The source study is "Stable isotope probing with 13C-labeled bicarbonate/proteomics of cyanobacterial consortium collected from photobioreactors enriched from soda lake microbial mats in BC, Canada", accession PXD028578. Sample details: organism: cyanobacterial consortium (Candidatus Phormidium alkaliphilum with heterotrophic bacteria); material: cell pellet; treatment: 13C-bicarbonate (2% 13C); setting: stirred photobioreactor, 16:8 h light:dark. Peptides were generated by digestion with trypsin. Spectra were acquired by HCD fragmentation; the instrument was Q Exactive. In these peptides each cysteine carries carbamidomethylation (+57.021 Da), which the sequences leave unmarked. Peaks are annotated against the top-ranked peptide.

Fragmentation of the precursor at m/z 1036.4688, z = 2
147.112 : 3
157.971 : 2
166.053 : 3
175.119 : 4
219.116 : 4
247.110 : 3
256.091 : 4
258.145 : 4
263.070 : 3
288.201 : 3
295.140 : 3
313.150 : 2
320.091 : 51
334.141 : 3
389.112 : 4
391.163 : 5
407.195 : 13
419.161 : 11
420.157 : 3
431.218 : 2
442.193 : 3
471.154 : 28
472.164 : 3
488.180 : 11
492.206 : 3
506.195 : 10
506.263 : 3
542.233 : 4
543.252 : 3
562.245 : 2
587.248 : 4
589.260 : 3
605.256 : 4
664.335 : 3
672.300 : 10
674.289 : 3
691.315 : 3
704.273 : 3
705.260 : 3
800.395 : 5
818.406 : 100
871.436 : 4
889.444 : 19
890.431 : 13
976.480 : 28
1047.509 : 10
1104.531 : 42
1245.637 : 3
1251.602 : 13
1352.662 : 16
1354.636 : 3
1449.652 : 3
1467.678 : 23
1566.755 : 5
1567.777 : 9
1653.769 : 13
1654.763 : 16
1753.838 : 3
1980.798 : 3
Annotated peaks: 147.112 is y1 +K; 407.195 is y3 +ME; 506.263 is y4 +V; 664.335 is y6 +GT; 818.406 is y8 +PG; 889.444 is y9 +A; 976.480 is y10 +S; 1047.509 is y11 +A; 1104.531 is y12 +G; 1251.602 is y13 +F; 1352.662 is y14 +T; 1467.678 is y15 +D; 1566.755 is y16 +V; 1653.769 is y17 +S; 320.091 is b3 +GDM(ox); 419.161 is b4 +V; 506.195 is b5 +S; 605.256 is b6 +V; 258.145 is y2-H2O; 800.395 is y8-H2O; 871.436 is y9-H2O; 1449.652 is y15-H2O; 256.091 is b3-CH4SO; 442.193 is b5-CH4SO; 488.180 is b5-H2O; 587.248 is b6-H2O; 391.163 is a4; 219.116 is internal M(ox)V-CO; 247.110 is internal M(ox)V; 263.070 is internal DM(ox); 313.150 is internal SAPG; 334.141 is internal M(ox)VS; 1654.763 is y17 isotope
Shortlist:
#1 GDM(ox)VSVDTFGASAPGGTVMEK (0.99)
PTMs: oxidation on M3
Formula: C86H138N22O33S2
Calculated mass: 2070.9238 Da
Precursor error: -0.4 ppm
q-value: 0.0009
Observed mass: 2070.923 Da
Specificity: one end was not made by the enzyme